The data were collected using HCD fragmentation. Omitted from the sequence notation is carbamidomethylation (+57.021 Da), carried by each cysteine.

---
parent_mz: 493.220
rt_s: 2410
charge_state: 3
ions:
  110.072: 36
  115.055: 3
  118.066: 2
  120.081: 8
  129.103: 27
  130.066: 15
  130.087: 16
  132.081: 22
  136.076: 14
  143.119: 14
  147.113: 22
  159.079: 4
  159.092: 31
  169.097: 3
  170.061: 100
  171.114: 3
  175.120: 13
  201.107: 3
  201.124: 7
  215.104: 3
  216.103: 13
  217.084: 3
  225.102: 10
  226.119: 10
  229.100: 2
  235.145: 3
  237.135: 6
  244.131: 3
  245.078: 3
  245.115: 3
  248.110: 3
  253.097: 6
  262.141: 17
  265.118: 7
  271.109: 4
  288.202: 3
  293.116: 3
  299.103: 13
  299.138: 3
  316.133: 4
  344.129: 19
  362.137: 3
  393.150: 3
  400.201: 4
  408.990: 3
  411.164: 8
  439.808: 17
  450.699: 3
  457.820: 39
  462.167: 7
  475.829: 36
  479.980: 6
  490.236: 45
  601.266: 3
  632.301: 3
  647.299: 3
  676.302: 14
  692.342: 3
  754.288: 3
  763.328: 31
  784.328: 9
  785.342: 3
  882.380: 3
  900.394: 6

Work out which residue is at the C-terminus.
Lysine, i.e. K.

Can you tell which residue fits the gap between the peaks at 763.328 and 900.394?
The interval measures 137.066 and matches histidine (H), residue mass 137.059.

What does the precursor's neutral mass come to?
Neutral mass: 1476.638 Da; formula: (m/z − 1.00728) × 3.

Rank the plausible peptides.
WEYVHSGEPMDK [firm, 99%]

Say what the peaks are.
110.072: imm(H), 129.103: y1-18, 130.087: y1-17, 136.076: imm(Y), 147.113: y1, 159.092: imm(W), 244.131: y2-18, 245.115: y2-17, 262.141: y2, 316.133: b2, 344.129: PMD internal, 400.201: YVH internal, 411.164: HSGE internal, 450.699: y8(2+), 490.236: y4, 601.266: y5-18, 676.302: y6, 763.328: y7, 882.380: y8-18, 900.394: y8

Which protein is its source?
Probable bifunctional dTTP/UTP pyrophosphatase/methyltransferase protein (ASMTL, O95671), residues 161 to 172.

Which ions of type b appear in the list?
b2.